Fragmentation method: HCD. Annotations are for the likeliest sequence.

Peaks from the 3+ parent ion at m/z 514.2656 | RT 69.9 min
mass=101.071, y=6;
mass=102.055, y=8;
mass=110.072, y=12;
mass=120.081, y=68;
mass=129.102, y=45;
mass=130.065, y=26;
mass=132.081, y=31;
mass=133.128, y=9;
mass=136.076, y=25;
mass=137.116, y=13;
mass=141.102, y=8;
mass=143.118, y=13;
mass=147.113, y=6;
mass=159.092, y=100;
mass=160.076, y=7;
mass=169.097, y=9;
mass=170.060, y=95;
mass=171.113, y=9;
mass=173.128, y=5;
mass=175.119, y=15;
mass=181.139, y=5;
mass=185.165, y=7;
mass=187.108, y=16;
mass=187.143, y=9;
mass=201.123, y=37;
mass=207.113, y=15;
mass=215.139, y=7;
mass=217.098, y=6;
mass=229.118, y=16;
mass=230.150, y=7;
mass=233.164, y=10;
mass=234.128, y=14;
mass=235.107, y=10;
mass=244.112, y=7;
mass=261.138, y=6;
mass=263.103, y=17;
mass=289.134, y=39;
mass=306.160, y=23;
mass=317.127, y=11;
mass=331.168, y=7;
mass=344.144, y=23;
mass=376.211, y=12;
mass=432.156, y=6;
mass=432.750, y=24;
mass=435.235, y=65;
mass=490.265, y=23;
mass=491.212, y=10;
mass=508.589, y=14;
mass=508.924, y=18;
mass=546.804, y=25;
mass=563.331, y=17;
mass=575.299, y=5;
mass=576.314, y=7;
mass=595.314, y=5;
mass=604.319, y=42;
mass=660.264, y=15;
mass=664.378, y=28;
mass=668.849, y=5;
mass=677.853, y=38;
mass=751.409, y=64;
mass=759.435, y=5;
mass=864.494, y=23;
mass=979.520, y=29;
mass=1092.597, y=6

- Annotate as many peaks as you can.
  159.092 imm. W
120.081 imm. F
435.235 y3
751.409 y6
604.319 y10(2+)
677.853 y11(2+)
201.123 int. LS
979.520 y8
664.378 y5
546.804 y9(2+)
136.076 imm. Y
432.750 y7(2+)
344.144 int. DLD
306.160 a2
864.494 y7
490.265 y8(2+)
508.924 precursor-17(3+)+i
263.103 int. FD
563.331 y4
229.118 int. DL
175.119 y1
508.589 precursor-17(3+)
376.211 y6(2+)
235.107 int. FD-28
491.212 int. FDLD
230.150 int. TK
1092.597 y9
668.849 y11-18(2+)
595.314 y10-18(2+)
173.128 int. LS-28

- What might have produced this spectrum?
  WFDLDLSTKPYR (0.99)

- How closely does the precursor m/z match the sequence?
  By calculation the m/z is 514.2647, which means an error of +1.8 ppm.

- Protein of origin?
  Ribosome biogenesis protein BOP1 (BOP1, Q14137), residues 646 to 657.

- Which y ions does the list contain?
  y1, y3, y4, y5, y6, y7, y8, y9, y10 and y11.

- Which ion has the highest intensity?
  At m/z 159.092 the ion is imm. W, which denotes the immonium ion of tryptophan.